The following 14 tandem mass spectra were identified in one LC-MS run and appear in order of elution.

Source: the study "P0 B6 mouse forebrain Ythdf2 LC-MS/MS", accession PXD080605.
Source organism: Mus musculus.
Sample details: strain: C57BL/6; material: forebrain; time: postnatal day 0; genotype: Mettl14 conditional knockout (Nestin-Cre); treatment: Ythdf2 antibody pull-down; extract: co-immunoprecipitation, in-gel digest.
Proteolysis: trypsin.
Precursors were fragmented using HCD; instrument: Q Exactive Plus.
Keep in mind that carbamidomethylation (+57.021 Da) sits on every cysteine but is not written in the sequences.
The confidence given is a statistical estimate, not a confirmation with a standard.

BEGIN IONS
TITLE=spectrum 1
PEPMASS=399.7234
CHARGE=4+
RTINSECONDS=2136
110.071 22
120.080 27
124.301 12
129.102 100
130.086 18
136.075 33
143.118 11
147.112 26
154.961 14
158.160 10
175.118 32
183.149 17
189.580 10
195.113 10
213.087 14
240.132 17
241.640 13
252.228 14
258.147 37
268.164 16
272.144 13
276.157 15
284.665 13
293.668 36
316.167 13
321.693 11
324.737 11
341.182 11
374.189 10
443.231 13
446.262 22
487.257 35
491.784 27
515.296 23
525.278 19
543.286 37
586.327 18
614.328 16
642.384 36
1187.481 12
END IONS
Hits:
  ALRDSAPDKPVAVEK - 0.90
Precursor error: -2.1 ppm
Explained intensity: 51%
Cleavages seen: 6 of 14
Precursor neutral mass: 1594.864 Da
Peaks accounted for: 147.112 = y1; 276.157 = y2; 446.262 = y4; 642.384 = y6; 321.693 = y6++; 491.784 = y9++; 543.286 = b5; 272.144 = b5++; 614.328 = b6; 129.102 = y1-H2O; 130.086 = y1-NH3; 258.147 = y2-H2O; 525.278 = b5-H2O; 515.296 = a5; 268.164 = PVA internal; 341.182 = PDK internal

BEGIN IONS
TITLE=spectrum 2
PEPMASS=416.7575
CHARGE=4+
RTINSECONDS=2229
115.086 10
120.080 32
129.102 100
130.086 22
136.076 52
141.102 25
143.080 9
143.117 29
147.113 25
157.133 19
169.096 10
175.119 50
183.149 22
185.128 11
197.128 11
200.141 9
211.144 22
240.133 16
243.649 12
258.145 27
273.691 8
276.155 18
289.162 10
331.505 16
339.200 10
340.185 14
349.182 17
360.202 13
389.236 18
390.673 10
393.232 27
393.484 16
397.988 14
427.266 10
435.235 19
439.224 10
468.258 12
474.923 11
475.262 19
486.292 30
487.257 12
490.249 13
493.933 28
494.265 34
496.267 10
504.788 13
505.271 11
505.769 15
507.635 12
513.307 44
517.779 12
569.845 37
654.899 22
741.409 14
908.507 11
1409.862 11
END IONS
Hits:
  KQVAVLKRPNQLNR - 0.99
Precursor error: +0.2 ppm
Explained intensity: 24%
Cleavages seen: 7 of 13
Precursor neutral mass: 1663.001 Da
Peaks accounted for: 175.119 = y1; 289.162 = y2; 741.409 = y6; 513.307 = y8++; 569.845 = y9++; 654.899 = y11++; 427.266 = b4; 504.788 = y8-NH3++; 240.133 = b2-NH3; 120.080 = b2-H2O++; 339.200 = b3-NH3; 496.267 = RPNQ internal

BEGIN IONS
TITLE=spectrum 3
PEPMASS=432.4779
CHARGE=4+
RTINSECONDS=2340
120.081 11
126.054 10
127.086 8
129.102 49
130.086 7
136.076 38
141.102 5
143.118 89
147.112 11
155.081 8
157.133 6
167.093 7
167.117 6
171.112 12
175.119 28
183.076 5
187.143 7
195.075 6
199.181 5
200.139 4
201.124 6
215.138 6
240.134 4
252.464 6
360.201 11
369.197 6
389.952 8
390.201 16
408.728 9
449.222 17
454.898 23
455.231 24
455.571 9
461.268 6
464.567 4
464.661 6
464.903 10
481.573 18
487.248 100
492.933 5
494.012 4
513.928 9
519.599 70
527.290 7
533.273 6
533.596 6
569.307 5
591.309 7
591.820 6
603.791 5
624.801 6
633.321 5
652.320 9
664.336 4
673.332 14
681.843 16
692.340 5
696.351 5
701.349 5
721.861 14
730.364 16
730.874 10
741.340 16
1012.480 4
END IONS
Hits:
  GLPPPPRRDWGEHGR - 0.99
Precursor error: +0.8 ppm
Explained intensity: 54%
Cleavages seen: 9 of 14
Precursor neutral mass: 1725.882 Da
Peaks accounted for: 175.119 = y1; 369.197 = y3; 741.340 = y6; 1012.480 = y8; 390.201 = y9+++; 633.321 = y10++; 681.843 = y11++; 454.898 = y11+++; 730.364 = y12++; 487.248 = y12+++; 519.599 = y13+++; 389.952 = y13++++; 171.112 = b2; 624.801 = y10-NH3++; 673.332 = y11-NH3++; 721.861 = y12-NH3++; 143.118 = a2; 455.231 = y11+++ isotope

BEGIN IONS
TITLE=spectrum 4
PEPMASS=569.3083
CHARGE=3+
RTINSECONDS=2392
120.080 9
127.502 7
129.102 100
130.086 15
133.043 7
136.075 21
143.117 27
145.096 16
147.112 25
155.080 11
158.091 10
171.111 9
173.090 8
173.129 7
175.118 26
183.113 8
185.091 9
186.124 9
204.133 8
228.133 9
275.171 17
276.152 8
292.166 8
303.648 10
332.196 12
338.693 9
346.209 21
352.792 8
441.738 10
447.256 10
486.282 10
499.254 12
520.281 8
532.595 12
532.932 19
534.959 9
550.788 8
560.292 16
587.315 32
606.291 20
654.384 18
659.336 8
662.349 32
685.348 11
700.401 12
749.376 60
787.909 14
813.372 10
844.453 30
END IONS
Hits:
  KGNVSTISGLSSQTAGAK - 0.99
Precursor error: +1.4 ppm
Explained intensity: 46%
Cleavages seen: 10 of 17
Precursor neutral mass: 1704.903 Da
Peaks accounted for: 147.112 = y1; 275.171 = y3; 346.209 = y4; 447.256 = y5; 662.349 = y7; 749.376 = y8; 186.124 = b2; 587.315 = b6; 700.401 = b7; 844.453 = b9; 129.102 = y1-H2O; 130.086 = y1-NH3

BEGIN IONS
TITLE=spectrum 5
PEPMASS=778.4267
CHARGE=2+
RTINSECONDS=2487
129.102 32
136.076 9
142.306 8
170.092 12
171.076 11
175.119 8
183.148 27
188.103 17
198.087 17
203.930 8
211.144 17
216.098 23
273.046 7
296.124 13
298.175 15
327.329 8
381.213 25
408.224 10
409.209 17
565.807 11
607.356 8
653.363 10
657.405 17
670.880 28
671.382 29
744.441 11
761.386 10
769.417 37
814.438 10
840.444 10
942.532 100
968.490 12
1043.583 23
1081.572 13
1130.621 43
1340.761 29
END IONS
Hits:
  QSPISTPTSPGSLRK - 0.90
Precursor error: +1.5 ppm
Explained intensity: 75%
Cleavages seen: 6 of 14
Precursor neutral mass: 1554.839 Da
Peaks accounted for: 657.405 = y6; 744.441 = y7; 942.532 = y9; 1043.583 = y10; 1130.621 = y11; 565.807 = y11++; 1340.761 = y13; 670.880 = y13++; 216.098 = b2; 129.102 = y1-H2O; 198.087 = b2-H2O; 296.124 = b3-NH3; 408.224 = b4-H2O; 409.209 = b4-NH3; 188.103 = a2; 769.417 = p-H2O++; 183.148 = PI-CO internal; 211.144 = PI internal; 298.175 = SPI internal; 671.382 = y13++ isotope

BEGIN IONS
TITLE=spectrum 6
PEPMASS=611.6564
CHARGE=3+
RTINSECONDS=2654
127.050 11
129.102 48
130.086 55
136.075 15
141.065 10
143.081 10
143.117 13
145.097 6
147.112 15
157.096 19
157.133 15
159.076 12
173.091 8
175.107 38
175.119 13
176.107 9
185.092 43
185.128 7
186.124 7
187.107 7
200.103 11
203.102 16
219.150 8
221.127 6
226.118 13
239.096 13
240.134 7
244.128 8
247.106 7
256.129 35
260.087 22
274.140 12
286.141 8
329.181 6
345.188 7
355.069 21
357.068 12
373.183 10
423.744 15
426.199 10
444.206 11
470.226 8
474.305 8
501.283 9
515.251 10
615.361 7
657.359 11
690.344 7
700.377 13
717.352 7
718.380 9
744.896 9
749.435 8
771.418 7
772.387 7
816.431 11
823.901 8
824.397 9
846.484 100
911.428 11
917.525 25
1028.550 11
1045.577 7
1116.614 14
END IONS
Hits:
  TTAASGDLAQAPGAFKQAK - 0.99
Precursor error: +2.5 ppm
Explained intensity: 67%
Cleavages seen: 11 of 18
Precursor neutral mass: 1831.947 Da
Peaks accounted for: 147.112 = y1; 474.305 = y4; 749.435 = y7; 846.484 = y8; 423.744 = y8++; 917.525 = y9; 1045.577 = y10; 1116.614 = y11; 615.361 = y12++; 744.896 = y15++; 203.102 = b2; 274.140 = b3; 717.352 = b8; 129.102 = y1-H2O; 130.086 = y1-NH3; 329.181 = y3-NH3; 1028.550 = y10-NH3; 771.418 = y16-H2O++; 185.092 = b2-H2O; 256.129 = b3-H2O; 175.107 = a2; 141.065 = AS-H2O internal; 143.081 = AA internal; 145.097 = TA-CO internal; 157.133 = LA-CO internal; 159.076 = AS internal; 173.091 = TA internal; 185.128 = LA internal; 200.103 = AQ internal; 226.118 = APG internal; 244.128 = TAA internal; 260.087 = SGD internal; 286.141 = GDL internal; 501.283 = PGAFK internal

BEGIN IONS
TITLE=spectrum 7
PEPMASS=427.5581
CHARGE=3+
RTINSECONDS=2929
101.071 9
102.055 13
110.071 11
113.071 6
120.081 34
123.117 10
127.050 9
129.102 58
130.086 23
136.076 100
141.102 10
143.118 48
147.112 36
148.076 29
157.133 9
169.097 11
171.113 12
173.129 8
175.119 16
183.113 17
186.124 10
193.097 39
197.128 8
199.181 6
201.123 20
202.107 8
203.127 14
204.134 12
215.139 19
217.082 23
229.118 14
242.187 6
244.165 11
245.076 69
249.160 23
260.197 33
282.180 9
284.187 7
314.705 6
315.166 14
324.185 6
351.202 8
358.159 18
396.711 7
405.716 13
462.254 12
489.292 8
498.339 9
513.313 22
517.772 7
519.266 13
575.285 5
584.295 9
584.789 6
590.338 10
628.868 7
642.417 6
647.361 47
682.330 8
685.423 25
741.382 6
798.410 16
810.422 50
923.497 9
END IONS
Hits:
  LDELYGTWRK - 0.99
Precursor error: -2.8 ppm
Explained intensity: 41%
Cleavages seen: 8 of 9
Precursor neutral mass: 1279.652 Da
Peaks accounted for: 147.112 = y1; 489.292 = y3; 590.338 = y4; 647.361 = y5; 324.185 = y5++; 810.422 = y6; 405.716 = y6++; 923.497 = y7; 462.254 = y7++; 584.295 = y9++; 229.118 = b2; 358.159 = b3; 129.102 = y1-H2O; 130.086 = y1-NH3; 396.711 = y6-H2O++; 517.772 = y8-H2O++; 575.285 = y9-H2O++; 201.123 = a2; 102.055 = E immonium; 136.076 = Y immonium

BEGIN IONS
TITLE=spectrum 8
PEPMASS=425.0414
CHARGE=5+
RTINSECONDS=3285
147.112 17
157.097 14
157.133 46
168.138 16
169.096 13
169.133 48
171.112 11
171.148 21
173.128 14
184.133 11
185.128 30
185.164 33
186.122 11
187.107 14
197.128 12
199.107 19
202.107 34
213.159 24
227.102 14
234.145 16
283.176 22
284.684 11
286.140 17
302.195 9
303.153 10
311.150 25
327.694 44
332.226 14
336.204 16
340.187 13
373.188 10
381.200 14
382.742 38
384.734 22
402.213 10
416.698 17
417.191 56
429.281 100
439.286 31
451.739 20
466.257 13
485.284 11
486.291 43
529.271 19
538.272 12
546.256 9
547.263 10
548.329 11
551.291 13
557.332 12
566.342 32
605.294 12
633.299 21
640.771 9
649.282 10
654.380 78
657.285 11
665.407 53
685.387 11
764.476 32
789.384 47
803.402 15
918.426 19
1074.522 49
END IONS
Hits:
  GVDRTPYLGDVAIVVHPGKK - 0.99
Precursor error: -1.7 ppm
Explained intensity: 36%
Cleavages seen: 12 of 19
Precursor neutral mass: 2120.171 Da
Peaks accounted for: 147.112 = y1; 332.226 = y3; 429.281 = y4; 566.342 = y5; 665.407 = y6; 764.476 = y7; 382.742 = y7++; 439.286 = y8++; 157.097 = b2; 529.271 = b5; 789.384 = b7; 451.739 = b8++; 1074.522 = b10; 283.176 = PGK internal; 286.140 = LGD internal; 336.204 = VVH internal; 546.256 = PYLGD internal

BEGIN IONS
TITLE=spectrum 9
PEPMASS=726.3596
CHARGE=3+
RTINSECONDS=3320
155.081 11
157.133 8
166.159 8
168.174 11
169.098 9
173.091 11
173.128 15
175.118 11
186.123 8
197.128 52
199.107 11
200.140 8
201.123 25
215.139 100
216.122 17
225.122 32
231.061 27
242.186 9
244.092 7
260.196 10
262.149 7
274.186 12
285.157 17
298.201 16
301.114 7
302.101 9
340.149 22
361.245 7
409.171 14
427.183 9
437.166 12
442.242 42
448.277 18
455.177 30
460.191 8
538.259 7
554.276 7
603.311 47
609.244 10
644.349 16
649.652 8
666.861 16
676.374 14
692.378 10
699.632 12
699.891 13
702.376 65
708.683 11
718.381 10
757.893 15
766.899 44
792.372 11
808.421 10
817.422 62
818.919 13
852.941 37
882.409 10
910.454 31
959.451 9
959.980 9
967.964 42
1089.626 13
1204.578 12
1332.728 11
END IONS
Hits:
  ELDDATEANEGLSREVSTLK - 0.99
Precursor error: +3.4 ppm
Explained intensity: 56%
Cleavages seen: 11 of 19
Precursor neutral mass: 2176.057 Da
Peaks accounted for: 260.196 = y2; 361.245 = y3; 448.277 = y4; 1089.626 = y10; 666.861 = y12++; 702.376 = y13++; 766.899 = y14++; 817.422 = y15++; 852.941 = y16++; 910.454 = y17++; 967.964 = y18++; 242.186 = y2-H2O; 757.893 = y14-H2O++; 808.421 = y15-H2O++; 225.122 = b2-H2O; 340.149 = b3-H2O; 455.177 = b4-H2O; 215.139 = a2; 155.081 = AT-H2O internal; 173.091 = AT internal; 173.128 = LS-CO internal; 201.123 = LS internal; 231.061 = DD internal; 244.092 = NE internal; 301.114 = NEG internal; 302.101 = DDA internal

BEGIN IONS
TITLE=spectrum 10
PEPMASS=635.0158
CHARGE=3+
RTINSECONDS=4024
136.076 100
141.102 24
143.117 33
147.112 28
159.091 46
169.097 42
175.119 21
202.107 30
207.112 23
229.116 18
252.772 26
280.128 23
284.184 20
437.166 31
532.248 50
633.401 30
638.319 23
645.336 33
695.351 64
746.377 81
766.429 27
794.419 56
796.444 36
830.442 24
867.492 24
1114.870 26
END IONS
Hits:
  [Gln->pyro-Glu]-QLYHLGVIEAYSGLTKK - 0.90
Precursor error: +0.2 ppm
Explained intensity: 41%
Cleavages seen: 6 of 16
Precursor neutral mass: 1902.026 Da
Peaks accounted for: 147.112 = y1; 633.401 = y6; 796.444 = y7; 867.492 = y8; 695.351 = b6; 794.419 = b7; 207.112 = b2-H2O; 766.429 = a7; 136.076 = Y immonium

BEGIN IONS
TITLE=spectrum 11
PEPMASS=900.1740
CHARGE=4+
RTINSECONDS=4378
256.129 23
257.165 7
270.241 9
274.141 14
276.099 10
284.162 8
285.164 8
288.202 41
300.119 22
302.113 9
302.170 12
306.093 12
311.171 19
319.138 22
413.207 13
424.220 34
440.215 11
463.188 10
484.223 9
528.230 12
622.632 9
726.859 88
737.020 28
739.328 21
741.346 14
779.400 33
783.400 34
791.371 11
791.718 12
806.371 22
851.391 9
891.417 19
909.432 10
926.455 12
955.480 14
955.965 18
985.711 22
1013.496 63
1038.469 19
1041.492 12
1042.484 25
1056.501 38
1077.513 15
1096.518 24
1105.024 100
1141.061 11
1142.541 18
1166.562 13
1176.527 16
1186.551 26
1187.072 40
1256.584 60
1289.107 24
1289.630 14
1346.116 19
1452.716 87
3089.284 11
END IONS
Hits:
  SVSLTCM[Oxidation]INGFYPSDISVEWEKNGKAEDNYK - 0.90
Precursor error: +6.4 ppm
Explained intensity: 35%
Cleavages seen: 10 of 30
Precursor neutral mass: 3596.667 Da
Peaks accounted for: 424.220 = y3; 739.328 = y6; 1038.469 = y9; 1166.562 = y10; 741.346 = y12++; 955.480 = y16++; 1056.501 = y18++; 1105.024 = y19++; 737.020 = y19+++; 1186.551 = y20++; 791.371 = y20+++; 274.141 = b3; 1096.518 = y19-NH3++; 256.129 = b3-H2O; 284.162 = SLT-H2O internal; 300.119 = PSD internal; 302.170 = SLT internal; 319.138 = NGF internal; 413.207 = PSDI internal
Probable co-eluting peptide: AYLPVNESFGFTADLR [z=2] - 288.202 = y2; 779.400 = y7; 1142.541 = y10; 1256.584 = y11; 1452.716 = y13

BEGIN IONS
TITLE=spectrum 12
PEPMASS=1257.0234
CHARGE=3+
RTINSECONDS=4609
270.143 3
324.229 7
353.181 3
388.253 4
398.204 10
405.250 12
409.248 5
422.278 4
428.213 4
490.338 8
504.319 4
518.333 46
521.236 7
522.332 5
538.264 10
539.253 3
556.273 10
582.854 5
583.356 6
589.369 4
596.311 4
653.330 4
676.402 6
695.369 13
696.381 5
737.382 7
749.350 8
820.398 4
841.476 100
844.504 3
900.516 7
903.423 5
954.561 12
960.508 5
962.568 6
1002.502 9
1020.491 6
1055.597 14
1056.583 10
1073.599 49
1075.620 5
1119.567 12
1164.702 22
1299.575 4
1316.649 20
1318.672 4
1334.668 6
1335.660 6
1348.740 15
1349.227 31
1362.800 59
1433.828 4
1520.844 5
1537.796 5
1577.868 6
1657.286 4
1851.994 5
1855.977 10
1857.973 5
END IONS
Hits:
  ASPATQPPPLLPPSTPGPDATVVGSAPTPLLPPSATAAVK - 0.90
Precursor error: +3.6 ppm
Explained intensity: 65%
Cleavages seen: 13 of 39
Precursor neutral mass: 3768.048 Da
Peaks accounted for: 388.253 = y4; 841.476 = y9; 954.561 = y10; 1164.702 = y12; 582.854 = y12++; 1362.800 = y14; 1433.828 = y15; 1520.844 = y16; 1577.868 = y17; 1348.740 = y29++; 428.213 = b5; 556.273 = b6; 653.330 = b7; 960.508 = b10; 1073.599 = b11; 538.264 = b6-H2O; 539.253 = b6-NH3; 1055.597 = b11-H2O; 1056.583 = b11-NH3; 270.143 = PAT internal; 324.229 = PLL internal; 353.181 = TPGP internal; 398.204 = PATQ internal; 405.250 = PPPL internal; 518.333 = PPPLL internal; 522.332 = PTPLL internal; 583.356 = y12++ isotope

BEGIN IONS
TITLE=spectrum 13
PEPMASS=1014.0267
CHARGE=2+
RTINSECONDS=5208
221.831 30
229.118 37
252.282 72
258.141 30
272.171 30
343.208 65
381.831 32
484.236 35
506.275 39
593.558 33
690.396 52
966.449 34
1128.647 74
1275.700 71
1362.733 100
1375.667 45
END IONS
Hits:
  LDVSSYSFDPLLALYAPR - 0.90
Precursor error: -1.1 ppm
Explained intensity: 65%
Cleavages seen: 8 of 17
Precursor neutral mass: 2026.039 Da
Peaks accounted for: 272.171 = y2; 343.208 = y3; 506.275 = y4; 690.396 = y6; 1128.647 = y10; 1275.700 = y11; 1362.733 = y12; 229.118 = b2; 484.236 = b5-H2O

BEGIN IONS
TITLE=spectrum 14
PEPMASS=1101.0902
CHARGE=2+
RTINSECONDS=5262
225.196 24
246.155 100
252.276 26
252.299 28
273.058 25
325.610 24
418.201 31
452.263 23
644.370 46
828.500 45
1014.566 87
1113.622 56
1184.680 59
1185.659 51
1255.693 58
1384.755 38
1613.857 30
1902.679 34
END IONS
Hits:
  VLSTSTDLEAAVADALLLGDAR - 0.90
Precursor error: +3.2 ppm
Explained intensity: 66%
Cleavages seen: 9 of 21
Precursor neutral mass: 2200.166 Da
Peaks accounted for: 246.155 = y2; 418.201 = y4; 644.370 = y6; 828.500 = y8; 1014.566 = y10; 1113.622 = y11; 1184.680 = y12; 1255.693 = y13; 1384.755 = y14